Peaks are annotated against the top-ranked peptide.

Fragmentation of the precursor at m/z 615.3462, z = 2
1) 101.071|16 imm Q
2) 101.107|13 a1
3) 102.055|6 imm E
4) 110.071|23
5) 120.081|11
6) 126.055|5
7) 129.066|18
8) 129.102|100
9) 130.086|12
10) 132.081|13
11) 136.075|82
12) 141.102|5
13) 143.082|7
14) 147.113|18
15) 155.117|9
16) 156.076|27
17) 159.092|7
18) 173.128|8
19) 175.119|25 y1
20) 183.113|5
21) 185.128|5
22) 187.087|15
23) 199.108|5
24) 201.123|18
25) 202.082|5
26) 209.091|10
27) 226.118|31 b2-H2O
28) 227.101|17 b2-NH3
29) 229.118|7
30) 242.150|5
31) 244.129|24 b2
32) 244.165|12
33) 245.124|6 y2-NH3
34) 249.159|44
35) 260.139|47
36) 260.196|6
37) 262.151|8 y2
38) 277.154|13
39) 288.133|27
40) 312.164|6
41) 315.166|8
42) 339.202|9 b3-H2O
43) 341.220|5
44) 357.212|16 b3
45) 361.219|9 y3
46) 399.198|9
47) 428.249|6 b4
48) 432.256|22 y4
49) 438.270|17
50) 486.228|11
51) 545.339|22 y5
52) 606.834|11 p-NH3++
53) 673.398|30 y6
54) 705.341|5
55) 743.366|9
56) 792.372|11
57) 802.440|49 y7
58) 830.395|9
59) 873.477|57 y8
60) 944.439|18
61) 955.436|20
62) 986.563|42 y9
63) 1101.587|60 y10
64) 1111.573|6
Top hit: KDLAEQLAVSR
Assignment confidence: 99%
Other possibilities: -
Elemental formula: C52H92N16O18; Theoretical neutral mass: 1228.6776 Da; Explained intensity: 41%; Bonds covered: 10 of 10; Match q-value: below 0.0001; Measured neutral mass: 1228.678 Da; Order not fixed by the main ion series: none

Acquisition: The sample derives from Drosophila melanogaster. The protein sample was treated with trypsin for digestion. Setup: Q Exactive, HCD.